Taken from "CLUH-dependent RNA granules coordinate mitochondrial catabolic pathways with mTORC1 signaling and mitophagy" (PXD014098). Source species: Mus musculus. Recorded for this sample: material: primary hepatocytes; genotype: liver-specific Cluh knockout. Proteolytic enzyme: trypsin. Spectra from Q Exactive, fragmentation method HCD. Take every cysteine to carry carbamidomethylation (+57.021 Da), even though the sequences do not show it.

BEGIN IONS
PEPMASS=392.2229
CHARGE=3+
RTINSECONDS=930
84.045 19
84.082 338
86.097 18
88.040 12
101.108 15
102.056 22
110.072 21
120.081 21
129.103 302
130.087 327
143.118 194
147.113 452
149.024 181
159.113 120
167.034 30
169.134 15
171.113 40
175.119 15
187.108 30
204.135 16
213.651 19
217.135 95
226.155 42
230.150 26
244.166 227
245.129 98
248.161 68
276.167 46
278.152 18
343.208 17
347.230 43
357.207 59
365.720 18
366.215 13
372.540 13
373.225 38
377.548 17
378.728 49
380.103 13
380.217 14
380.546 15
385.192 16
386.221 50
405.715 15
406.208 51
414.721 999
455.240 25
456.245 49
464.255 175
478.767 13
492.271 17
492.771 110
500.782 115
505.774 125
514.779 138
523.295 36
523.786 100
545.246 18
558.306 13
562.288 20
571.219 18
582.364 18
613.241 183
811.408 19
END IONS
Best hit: RLRGTEDVTK 99%
Mods: none; Molecular formula: C48H87N17O17; Monoisotopic mass: 1173.6466 Da; Matched intensity: 60%; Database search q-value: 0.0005; Protein's organism: Mus musculus; Precursor neutral mass: 1173.647 Da; Residues the ladder does not order: R1-R3, G4-E6
Peak annotations: {"84.045": "imm(E-H2O)", "84.082": "imm(K-NH3)", "86.097": "imm(L/I)", "88.040": "imm(D)", "101.108": "imm(K)", "102.056": "imm(E)", "129.103": "y1-H2O", "130.087": "y1-NH3", "147.113": "y1", "213.651": "b3(2+)", "230.150": "y2-H2O", "248.161": "y2", "347.230": "y3", "357.207": "b6(2+)", "386.221": "p-H2O(3+)", "405.715": "b7-H2O(2+)", "406.208": "b7-NH3(2+)", "414.721": "b7(2+)", "464.255": "b8(2+)", "505.774": "b9-H2O(2+)", "514.779": "b9(2+)", "811.408": "b7-NH3"}